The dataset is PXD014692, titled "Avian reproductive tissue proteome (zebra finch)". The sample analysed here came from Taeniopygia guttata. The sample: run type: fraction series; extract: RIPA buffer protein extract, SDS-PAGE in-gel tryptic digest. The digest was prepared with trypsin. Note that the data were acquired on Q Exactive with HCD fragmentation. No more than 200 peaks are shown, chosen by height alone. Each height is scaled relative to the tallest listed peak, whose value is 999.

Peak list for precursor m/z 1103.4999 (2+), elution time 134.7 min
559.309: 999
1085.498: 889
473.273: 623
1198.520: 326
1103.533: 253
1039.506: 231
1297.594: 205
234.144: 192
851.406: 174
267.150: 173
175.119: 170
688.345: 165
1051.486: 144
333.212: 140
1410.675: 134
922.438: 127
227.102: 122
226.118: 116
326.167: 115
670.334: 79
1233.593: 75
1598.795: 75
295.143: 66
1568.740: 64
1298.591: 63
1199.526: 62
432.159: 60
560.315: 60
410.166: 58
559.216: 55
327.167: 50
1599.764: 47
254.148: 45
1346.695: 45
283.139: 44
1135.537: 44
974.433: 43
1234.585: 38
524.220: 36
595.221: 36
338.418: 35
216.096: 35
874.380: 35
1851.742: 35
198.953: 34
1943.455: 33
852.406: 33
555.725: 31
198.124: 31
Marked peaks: int EP = 227.102 | y2 = 234.144 | a2 = 267.150 | b2 = 295.143 | int PEV = 326.167 | y3 = 333.212 | b3 = 410.166 | b4 = 524.220 | y5 = 559.309 | y5 isotope = 560.315 | y6-18 = 670.334 | y6 = 688.345 | y7 = 851.406 | y7 isotope = 852.406 | y8 = 922.438 | y9 = 1051.486 | y10 = 1198.520 | y10 isotope = 1199.526 | y11-64 = 1233.593 | y11-64 isotope = 1234.585 | y11 = 1297.594 | y11 isotope = 1298.591 | y12 = 1410.675 | y14 = 1568.740
Best match: FFDNNGTLVM(+15.99)EAYEPEVSK
Assignment confidence: 99%
Modifications: oxidation on M10; Molecular formula: C98H144N22O34S; Monoisotopic mass: 2204.9936 Da; Error: -3.8 ppm; Share of listed intensity explained: 54%; Bond coverage: 14 of 18; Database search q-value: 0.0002; Order taken from the database: G6-T7, P15-E16, S18-K19